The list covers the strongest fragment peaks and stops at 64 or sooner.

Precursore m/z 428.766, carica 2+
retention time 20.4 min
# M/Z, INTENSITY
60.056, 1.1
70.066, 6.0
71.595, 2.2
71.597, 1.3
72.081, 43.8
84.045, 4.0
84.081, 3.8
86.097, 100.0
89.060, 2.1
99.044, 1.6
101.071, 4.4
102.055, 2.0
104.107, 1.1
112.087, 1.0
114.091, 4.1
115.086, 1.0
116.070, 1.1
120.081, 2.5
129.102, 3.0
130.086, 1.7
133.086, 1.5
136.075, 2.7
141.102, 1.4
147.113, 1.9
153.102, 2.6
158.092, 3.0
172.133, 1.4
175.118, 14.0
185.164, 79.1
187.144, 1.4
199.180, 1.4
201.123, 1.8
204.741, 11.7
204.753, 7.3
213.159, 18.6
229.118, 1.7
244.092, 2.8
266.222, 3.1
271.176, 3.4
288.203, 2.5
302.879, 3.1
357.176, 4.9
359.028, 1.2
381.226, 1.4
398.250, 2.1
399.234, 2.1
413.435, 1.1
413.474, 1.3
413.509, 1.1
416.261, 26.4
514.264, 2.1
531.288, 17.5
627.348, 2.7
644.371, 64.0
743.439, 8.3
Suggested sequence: LVLDQLR (99%)
Modified residues: none
Elemental formula: C38H69N11O11
Monoisotopic mass: 855.5178 Da
Intensity explained: 84%
Bonds covered: 6 of 6
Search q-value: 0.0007
Measured neutral mass: 855.517 Da
Order taken from the database: none
Fragment assignments: 86.097 is L/I immonium, 185.164 is a2, 644.371 is y5, 72.081 is V immonium, 416.261 is y3, 213.159 is b2, 531.288 is y4, 175.118 is y1, 743.439 is y6, 357.176 is internal LDQ, 101.071 is Q immonium, 84.045 is Q-NH3 immonium, 271.176 is y2-NH3, 158.092 is y1-NH3, 244.092 is internal DQ, 627.348 is y5-NH3, 288.203 is y2, 399.234 is y3-NH3, 398.250 is y3-H2O, 514.264 is y4-NH3, 201.123 is internal LD-CO, 229.118 is internal LD, 112.087 is R-NH3 immonium

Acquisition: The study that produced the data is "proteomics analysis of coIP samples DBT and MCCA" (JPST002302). The sample under study is from Mus musculus. Experimental condition: treatment: IgG control pull-down. The protease here was trypsin. The spectra come from Q Exactive, and fragmentation was by HCD.